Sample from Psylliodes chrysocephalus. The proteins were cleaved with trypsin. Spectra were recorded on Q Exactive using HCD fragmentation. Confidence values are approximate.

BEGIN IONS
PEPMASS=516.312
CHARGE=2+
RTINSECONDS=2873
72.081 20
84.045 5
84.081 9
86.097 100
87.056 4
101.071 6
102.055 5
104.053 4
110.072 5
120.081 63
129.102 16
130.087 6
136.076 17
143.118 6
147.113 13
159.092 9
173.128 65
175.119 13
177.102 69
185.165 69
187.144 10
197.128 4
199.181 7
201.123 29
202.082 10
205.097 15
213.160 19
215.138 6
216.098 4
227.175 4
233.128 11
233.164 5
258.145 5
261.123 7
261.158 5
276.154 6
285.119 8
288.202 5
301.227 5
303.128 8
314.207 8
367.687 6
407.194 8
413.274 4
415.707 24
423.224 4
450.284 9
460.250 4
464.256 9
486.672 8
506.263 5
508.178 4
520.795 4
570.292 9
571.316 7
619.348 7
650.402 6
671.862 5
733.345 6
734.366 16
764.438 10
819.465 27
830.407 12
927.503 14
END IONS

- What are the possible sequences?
  LVSILVMEK 99%

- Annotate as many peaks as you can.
  imm. L/I 86.097, a2 185.165, y7 819.465, imm. V 72.081, b2 213.160, y1-H2O 129.102, y1 147.113, imm. K-NH3 84.081, internal SIL 314.207, y3 407.194, y5 619.348, y1-NH3 130.087, y2 276.154, imm. E 102.055, imm. E-H2O 84.045, y2-H2O 258.145, y4 506.263, b4 413.274, imm. M 104.053
Probably mixed in: GFSNTIYNSIFKR, 3+, precursor 516.27. Ions: y1 175.119, b2 205.097, y3 450.284, y5 650.402, y6 764.438, y7 927.503